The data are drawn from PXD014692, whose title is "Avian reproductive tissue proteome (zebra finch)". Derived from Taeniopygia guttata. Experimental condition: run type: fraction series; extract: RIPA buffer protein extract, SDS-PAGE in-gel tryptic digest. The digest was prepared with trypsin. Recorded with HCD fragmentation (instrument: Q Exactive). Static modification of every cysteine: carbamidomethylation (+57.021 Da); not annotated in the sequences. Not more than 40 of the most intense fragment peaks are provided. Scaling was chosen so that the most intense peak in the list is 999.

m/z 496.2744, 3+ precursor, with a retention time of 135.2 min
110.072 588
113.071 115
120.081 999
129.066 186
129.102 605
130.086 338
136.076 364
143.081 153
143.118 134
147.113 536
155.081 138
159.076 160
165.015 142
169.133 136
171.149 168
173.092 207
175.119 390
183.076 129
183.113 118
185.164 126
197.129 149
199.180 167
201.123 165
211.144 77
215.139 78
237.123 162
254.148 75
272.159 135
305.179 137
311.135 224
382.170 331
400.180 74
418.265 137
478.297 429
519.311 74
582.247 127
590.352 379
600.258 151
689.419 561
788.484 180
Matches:
1. EAGAAAEVVVATLGTK, 99%
Modified residues: none
Elemental formula: C64H111N17O23
Mass error: -1.7 ppm
Cleavages seen: 9 of 15
From protein: Electron transfer flavoprotein subunit beta (ETFB, A0A674GEY5)
Protein positions: 54-69
Peak assignments:
m/z 129.102: y1-H2O+
m/z 130.086: y1-NH3+
m/z 147.113: y1+
m/z 173.092: a2+
m/z 183.076: b2-H2O+
m/z 201.123: y4-NH3++
m/z 254.148: internal VAT-H2O
m/z 272.159: internal VAT
m/z 305.179: y3+
m/z 311.135: b4-H2O+
m/z 382.170: b5-H2O+
m/z 400.180: b5+
m/z 418.265: y4+
m/z 519.311: y5+
m/z 582.247: b7-H2O+
m/z 590.352: y6+
m/z 600.258: b7+
m/z 689.419: y7+
m/z 788.484: y8+